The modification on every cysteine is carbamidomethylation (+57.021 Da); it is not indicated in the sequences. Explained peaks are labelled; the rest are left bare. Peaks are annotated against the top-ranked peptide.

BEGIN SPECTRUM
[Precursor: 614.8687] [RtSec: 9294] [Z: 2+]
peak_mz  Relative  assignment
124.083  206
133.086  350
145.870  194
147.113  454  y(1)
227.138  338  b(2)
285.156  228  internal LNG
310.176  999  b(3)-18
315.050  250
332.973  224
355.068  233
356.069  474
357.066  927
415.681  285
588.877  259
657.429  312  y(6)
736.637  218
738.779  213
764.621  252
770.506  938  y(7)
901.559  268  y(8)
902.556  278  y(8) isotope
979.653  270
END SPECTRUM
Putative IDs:
#1 (+42.01)-ALTMLNGLLIK (0.99)
Modifications: acetylation on the N-terminus; Monoisotopic mass: 1227.7261 Da; Intensity explained: 47%; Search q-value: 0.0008; Organism: Mus musculus; Neutral mass: 1227.723 Da

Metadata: The specimen is from Mus musculus. Conditions of this sample: strain: E14 embryonic stem cells; material: nuclear extract; genotype: endogenous N-terminal FLAG-HA-tagged Kat6b; treatment: FLAG affinity purification, bait KAT6B; extract: anti-FLAG pull-down eluate, in-gel trypsin digest. Digested with trypsin. MS/MS on Orbitrap Fusion Lumos, fragmentation by HCD.